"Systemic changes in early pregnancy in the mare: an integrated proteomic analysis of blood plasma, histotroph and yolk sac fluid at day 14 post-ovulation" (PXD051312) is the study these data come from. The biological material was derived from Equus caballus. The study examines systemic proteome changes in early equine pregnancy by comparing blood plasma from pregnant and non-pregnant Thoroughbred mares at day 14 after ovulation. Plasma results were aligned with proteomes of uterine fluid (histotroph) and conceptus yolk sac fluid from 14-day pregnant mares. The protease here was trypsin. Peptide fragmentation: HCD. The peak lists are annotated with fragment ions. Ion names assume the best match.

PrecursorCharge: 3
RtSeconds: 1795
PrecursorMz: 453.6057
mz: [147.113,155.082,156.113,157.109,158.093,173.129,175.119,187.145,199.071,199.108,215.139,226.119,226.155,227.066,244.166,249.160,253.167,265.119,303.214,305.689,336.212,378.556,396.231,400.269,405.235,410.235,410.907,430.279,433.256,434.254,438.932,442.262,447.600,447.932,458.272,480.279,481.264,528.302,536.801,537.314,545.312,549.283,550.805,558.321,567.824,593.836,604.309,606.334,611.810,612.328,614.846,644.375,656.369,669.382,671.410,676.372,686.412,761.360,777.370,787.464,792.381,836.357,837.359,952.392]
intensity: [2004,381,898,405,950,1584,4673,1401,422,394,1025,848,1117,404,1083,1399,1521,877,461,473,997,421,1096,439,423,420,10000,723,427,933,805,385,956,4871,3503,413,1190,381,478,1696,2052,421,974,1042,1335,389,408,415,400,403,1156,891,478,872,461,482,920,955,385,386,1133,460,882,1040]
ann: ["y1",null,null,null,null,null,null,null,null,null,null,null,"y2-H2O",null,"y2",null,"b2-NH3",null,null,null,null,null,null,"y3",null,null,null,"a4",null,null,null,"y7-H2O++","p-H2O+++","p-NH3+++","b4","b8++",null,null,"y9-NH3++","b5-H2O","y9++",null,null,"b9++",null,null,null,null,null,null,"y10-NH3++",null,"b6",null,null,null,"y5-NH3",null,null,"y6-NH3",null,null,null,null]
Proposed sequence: IRTSPTFRRPK
How sure: 0.99
Mods: none | Mass error: +0.7 ppm | Intensity explained: 35% | Bond coverage: 6 of 10 | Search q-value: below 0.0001